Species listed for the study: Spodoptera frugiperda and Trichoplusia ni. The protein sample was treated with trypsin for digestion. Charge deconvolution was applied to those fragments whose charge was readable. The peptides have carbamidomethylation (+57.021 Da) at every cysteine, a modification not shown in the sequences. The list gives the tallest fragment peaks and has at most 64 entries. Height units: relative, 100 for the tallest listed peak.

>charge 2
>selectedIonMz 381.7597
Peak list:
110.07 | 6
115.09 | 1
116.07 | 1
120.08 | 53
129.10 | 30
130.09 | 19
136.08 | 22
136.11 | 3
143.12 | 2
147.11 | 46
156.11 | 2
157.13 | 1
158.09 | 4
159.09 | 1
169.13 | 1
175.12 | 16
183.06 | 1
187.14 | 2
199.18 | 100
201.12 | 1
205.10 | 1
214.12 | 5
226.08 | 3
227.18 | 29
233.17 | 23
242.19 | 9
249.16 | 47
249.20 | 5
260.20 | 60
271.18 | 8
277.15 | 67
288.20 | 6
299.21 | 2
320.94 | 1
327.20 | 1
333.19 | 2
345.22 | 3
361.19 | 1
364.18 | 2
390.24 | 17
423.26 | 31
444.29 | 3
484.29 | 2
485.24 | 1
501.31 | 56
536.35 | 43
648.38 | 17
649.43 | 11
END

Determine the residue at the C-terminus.
Proline, i.e. P.

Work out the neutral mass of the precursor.
In daltons, 761.505, from (m/z − 1.00728) × 2.

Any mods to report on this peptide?
Modifications to report: none.

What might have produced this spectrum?
LLLLPPP, probability 0.90

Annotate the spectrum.
116.07 y1, 199.18 a2, 227.18 b2, 423.26 y4, 536.35 y5, 649.43 y6

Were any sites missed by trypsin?
No.

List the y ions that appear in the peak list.
y1, y4, y5 and y6.

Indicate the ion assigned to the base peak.
mz=199.18; ion=a2; description=the first 2 residues (LL), charge 1+, minus CO

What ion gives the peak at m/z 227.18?
m/z 227.18 is assigned as b2, that is, the first 2 residues (LL), charge 1+.